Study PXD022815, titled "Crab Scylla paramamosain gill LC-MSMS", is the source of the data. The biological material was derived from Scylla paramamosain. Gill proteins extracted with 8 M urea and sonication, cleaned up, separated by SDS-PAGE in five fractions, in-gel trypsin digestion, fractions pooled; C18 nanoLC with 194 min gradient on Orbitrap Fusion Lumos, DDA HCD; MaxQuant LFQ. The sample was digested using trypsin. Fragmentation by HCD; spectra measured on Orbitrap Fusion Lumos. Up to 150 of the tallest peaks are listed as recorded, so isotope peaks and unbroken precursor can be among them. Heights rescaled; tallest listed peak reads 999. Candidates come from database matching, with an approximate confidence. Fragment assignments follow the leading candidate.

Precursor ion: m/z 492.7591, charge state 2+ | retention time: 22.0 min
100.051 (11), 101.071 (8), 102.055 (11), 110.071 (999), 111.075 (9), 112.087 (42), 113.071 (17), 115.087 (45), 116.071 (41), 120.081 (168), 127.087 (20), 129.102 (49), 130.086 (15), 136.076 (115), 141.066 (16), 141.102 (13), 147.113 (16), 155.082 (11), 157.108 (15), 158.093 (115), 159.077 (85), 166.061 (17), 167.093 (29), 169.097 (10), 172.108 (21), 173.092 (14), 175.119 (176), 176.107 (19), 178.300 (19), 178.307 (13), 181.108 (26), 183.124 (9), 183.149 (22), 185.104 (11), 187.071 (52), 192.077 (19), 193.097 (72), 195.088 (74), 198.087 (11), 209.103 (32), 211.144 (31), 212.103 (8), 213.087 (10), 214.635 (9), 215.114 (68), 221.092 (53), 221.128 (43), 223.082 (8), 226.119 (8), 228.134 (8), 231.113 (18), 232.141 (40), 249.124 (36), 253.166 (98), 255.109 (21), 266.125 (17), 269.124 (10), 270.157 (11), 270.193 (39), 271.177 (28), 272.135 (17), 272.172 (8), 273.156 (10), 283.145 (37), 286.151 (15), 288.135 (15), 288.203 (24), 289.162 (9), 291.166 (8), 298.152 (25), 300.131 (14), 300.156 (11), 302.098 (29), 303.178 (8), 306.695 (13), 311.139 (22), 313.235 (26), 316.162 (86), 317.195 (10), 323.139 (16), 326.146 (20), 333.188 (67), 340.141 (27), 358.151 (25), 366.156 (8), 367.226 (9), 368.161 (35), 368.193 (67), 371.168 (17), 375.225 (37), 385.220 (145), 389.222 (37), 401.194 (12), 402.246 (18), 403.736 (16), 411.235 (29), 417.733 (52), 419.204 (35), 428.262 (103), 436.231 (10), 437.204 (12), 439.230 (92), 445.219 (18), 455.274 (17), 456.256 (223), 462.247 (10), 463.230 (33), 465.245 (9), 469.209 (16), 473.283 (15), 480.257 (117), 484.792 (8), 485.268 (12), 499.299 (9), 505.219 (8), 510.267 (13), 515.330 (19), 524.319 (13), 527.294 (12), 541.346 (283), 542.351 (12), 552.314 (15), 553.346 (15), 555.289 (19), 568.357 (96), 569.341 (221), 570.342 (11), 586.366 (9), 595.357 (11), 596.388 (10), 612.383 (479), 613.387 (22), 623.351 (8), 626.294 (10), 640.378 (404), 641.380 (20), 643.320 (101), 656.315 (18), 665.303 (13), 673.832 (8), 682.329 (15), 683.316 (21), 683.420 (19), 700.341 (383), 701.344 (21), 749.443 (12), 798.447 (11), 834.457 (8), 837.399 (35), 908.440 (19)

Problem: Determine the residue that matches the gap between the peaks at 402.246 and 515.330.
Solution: The gap comes to 113.084. The residue that fits is leucine or isoleucine (L/I), residue mass 113.084.

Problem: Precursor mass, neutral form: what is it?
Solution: 983.504 Da, which is the difference m/z − 1.00728 multiplied by 2.

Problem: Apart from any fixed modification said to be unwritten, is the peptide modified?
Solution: No, nothing to report.

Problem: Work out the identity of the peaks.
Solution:
612.383 → y(5)
175.119 → y(1)
385.220 → y(3)-NH3
158.093 → y(1)-NH3
159.077 → a(2)
187.071 → b(2)
112.087 → R-NH3 immonium
302.098 → b(3)
613.387 → y(5) iso1
683.420 → y(6)
515.330 → y(4)
402.246 → y(3)
157.108 → y(1)-H2O
286.151 → y(2)-NH3
306.695 → y(5)^2
595.357 → y(5)-NH3
798.447 → y(7)
303.178 → y(2)
101.071 → Q immonium

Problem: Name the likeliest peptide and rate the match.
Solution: {"DADAPLVQR": "almost certain"}
Probably mixed in: IRDAIAHGYFTGR, charge 3, m/z 492.93; its peaks: y(2) 232.141, b(2) 270.193, y(3) 333.188, b(4) 456.256, y(4) 480.257, b(5) 569.341, b(6) 640.378, y(5) 643.320, y(6) 700.341, b(8) 834.457, y(7) 837.399, y(8) 908.440